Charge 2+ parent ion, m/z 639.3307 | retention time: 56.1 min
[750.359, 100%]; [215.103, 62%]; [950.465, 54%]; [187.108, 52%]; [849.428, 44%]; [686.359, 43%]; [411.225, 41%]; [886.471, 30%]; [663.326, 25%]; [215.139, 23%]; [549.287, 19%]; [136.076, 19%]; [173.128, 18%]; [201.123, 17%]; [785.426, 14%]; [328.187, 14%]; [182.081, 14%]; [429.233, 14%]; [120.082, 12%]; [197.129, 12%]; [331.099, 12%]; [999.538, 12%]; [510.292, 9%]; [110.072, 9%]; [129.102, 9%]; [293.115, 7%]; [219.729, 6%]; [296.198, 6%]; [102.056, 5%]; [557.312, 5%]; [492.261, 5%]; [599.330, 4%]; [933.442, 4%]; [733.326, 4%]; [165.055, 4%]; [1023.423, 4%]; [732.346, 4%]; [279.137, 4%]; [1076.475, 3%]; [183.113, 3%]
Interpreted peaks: 279.137 -> y2 +IM(ox), 492.261 -> y4 +GR, 549.287 -> y5 +G, 663.326 -> y6 +N, 750.359 -> y7 +S, 849.428 -> y8 +V, 950.465 -> y9 +T, 215.103 -> b2 +DV, 328.187 -> b3 +I, 429.233 -> b4 +T, 999.538 -> b10, 102.056 -> y1-CH4SO, 215.139 -> y2-CH4SO, 599.330 -> y6-CH4SO, 686.359 -> y7-CH4SO, 732.346 -> y7-H2O, 733.326 -> y7-NH3, 785.426 -> y8-CH4SO, 886.471 -> y9-CH4SO, 933.442 -> y9-NH3, 411.225 -> b4-H2O, 510.292 -> b5-H2O, 187.108 -> a2, 173.128 -> internal TV-CO, 183.113 -> internal TV-H2O, 201.123 -> internal TV
Rank 1: DVITVSNGGRIM(ox)
Probability: 99%
Mods: oxidation on M12
Calculated mass: 1276.6445 Da
Precursor error: +1.8 ppm
Explained intensity: 84%
Cleavages seen: 8 of 11
Source protein: ER membrane protein complex subunit 1 (EMC1, Q8N766)
Residues: 96-107
Protein's organism: Homo sapiens

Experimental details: The sample originates from Homo sapiens. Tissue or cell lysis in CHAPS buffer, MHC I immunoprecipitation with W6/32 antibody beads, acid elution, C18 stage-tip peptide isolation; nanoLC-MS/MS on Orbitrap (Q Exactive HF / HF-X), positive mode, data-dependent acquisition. Conditions of this sample: extract: MHC class I immunoprecipitated peptides. Proteolytic digestion was not part of the sample preparation.